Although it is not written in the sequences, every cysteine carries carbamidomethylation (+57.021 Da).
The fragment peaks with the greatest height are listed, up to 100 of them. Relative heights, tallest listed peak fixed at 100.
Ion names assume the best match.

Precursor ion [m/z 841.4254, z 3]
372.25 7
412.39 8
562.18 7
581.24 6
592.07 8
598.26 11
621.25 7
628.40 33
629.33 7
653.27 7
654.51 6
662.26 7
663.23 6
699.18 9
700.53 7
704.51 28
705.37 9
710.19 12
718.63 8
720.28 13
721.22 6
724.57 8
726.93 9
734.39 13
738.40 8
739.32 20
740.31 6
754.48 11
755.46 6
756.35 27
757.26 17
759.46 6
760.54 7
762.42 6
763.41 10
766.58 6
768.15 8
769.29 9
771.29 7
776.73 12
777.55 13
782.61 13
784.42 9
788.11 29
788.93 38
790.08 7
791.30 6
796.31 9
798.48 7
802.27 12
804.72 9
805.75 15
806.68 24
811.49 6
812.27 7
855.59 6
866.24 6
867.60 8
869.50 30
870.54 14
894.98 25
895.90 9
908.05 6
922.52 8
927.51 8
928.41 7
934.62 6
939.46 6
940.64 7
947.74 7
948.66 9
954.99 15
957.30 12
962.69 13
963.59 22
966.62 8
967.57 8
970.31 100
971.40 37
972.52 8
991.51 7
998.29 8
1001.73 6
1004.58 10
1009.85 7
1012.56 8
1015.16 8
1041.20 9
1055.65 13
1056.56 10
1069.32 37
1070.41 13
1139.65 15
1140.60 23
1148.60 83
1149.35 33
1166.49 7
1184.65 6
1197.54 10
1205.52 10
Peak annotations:
mz,ion
628.40,y5
756.35,y6 +Q
869.50,y7 +I
970.31,y8 +T
1069.32,y9 +V
1197.54,y10 +Q
894.98,y15^2
1055.65,y18^2 +NAK[Label:13C(6)15N(2)]
1148.60,y20^2 +GE
1205.52,y21^2 +L
598.26,b6
734.39,b7 +K[Label:13C(6)15N(2)]
776.73,b14^2
991.51,b18^2
1184.65,b21^2 +EQE
738.40,y6-H2O
739.32,y6-NH3
581.24,b6-NH3
927.51,b9-H2O
629.33,y5 13C
740.31,y6-NH3 13C
870.54,y7 13C
971.40,y8 13C
1070.41,y9 13C
Peptide: ILGENAK[Label:13C(6)15N(2)]PNYGCQVTIQSEQEK[Label:13C(6)15N(2)]
Match confidence: very strong
Runners-up: none in contention
PTMs: a heavy SILAC label on K7 and a heavy SILAC label on K22; Formula: C94[13C]12H172N26[15N]4O38S; Monoisotopic mass: 2521.2454 Da; Precursor mass error: +3.6 ppm; Bond coverage: 13 of 21; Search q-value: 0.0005; Protein match: Activating signal cointegrator 1 complex subunit 3 (ASCC3, Q8N3C0); Protein's organism: Homo sapiens; Measured neutral mass: 2521.254 Da

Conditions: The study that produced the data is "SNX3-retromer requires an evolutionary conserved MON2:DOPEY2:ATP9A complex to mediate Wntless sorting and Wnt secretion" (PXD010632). Sample from Homo sapiens. The sample: strain: RPE-1; material: cell lysate; extract: GFP nanotrap immunoprecipitation; silac channels: GFP (light), GFP-SNX3 (medium), GFP-SNX12 (heavy). Enzymatic digestion was performed using trypsin. MS2 spectra: CID, acquired on LTQ Orbitrap Velos. Fragments were measured at unit resolution, so match them within 0.5 m/z.